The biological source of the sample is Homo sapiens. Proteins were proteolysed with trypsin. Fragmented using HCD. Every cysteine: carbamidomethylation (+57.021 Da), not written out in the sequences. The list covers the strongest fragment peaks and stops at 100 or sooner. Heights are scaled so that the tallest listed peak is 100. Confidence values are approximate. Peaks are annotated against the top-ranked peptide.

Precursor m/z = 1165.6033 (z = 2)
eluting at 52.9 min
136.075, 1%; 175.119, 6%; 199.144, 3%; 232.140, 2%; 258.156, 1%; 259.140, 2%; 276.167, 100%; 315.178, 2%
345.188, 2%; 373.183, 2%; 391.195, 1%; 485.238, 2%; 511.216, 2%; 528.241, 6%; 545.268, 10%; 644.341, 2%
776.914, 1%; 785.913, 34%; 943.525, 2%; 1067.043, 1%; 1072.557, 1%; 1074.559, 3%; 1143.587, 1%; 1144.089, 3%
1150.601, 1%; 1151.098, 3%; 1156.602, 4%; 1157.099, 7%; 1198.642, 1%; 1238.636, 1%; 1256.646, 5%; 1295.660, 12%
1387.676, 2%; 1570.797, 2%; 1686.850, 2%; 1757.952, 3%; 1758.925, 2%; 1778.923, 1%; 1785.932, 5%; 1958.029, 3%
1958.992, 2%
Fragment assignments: 175.12 = y(1)+ +R, 276.17 = y(2)+ +T, 391.20 = y(3)+ +N[+0.9840], 545.27 = y(5)+ +PG, 644.34 = y(6)+ +V, 943.53 = y(9)+ +SIV, 1072.56 = y(10)+ +E, 1256.65 = y(12)+ +PS, 1570.80 = y(15)+ +GTR, 785.91 = y(15)++, 199.14 = b(2)+ +VV, 1074.56 = b(10)+, 1387.68 = b(13)+ +PSE, 1686.85 = b(16)+ +SIV, 1785.93 = b(17)+ +V, 258.16 = y(2)-H2O+, 259.14 = y(2)-NH3+, 373.18 = y(3)-H2O+, 528.24 = y(5)-NH3+, 1238.64 = y(12)-H2O+, 776.91 = y(15)-H2O++, 1757.95 = a(17)+, 1156.60 = p-H2O++, 1157.10 = p-NH3++, 315.18 = GTR internal, 136.08 = immonium Y
Hits:
1) VVYSPVDGTRPSESIVVPGN[+0.9840]TR [0.90]
Molecular formula: C101H164N28O35
Calculated monoisotopic mass: 2329.1914 Da
Precursor error: +0.3 ppm
Share of listed intensity explained: 84%
Source protein: Collagen alpha-1(XII) chain (COL12A1, Q99715)
Stretches of unproven order: Y3-D7, G8-R10, P11-S12, S14-V16, P18-G19